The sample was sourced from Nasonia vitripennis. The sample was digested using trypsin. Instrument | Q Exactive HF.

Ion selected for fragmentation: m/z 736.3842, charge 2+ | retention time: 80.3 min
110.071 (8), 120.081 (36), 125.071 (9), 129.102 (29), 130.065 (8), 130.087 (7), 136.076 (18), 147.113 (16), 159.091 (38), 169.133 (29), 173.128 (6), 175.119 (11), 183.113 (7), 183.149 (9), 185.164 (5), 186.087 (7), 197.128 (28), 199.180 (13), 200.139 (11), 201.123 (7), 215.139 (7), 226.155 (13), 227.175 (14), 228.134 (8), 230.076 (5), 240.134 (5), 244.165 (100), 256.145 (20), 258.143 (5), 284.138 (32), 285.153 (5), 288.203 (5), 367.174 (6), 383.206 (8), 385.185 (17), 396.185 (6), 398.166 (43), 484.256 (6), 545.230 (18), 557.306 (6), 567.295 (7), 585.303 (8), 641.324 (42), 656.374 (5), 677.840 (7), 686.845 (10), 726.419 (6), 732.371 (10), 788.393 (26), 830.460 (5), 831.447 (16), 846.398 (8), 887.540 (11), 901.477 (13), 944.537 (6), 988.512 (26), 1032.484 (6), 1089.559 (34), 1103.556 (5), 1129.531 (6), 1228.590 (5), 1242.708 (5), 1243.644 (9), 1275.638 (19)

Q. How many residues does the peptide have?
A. The peptide has 13 residues.

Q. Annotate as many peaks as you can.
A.
y1 147.11
y2 244.17
y6 641.32
y7 788.39
y8 901.48
y9 988.51
y10 1089.56
y11 1275.64
y12++ 686.85
b2 197.13
b3 383.21
b4 484.26
b7 831.45
b11 1228.59
y1-H2O 129.10
y1-NH3 130.09
y2-H2O 226.16
y12-H2O++ 677.84
a2 169.13
internal-SL-CO 173.13
internal-SL-H2O 183.11
internal-NA 186.09
internal-SL 201.12
internal-PW-CO 256.15
internal-PW 284.14
internal-PWT-H2O 367.17
internal-PWT 385.19
internal-PNAD 398.17
internal-PWTSL 585.30
internal-PWTSLF 732.37
imm. F 120.08
imm. W 159.09

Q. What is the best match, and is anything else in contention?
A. VPWTSLFPNADPK [99%]

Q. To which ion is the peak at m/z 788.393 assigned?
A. It is y7 at m/z 788.393: the last 7 residues (FPNADPK), charge 1+.

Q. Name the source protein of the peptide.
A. Mitogen-activated protein kinase 1 (A0A7M7Q3I4), residues 276 to 288 (not unique: other genes encoding it, 2).

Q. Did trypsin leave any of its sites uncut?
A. None.

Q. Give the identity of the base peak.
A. The annotation at m/z 244.165 is y2, which stands for the last 2 residues (PK), charge 1+.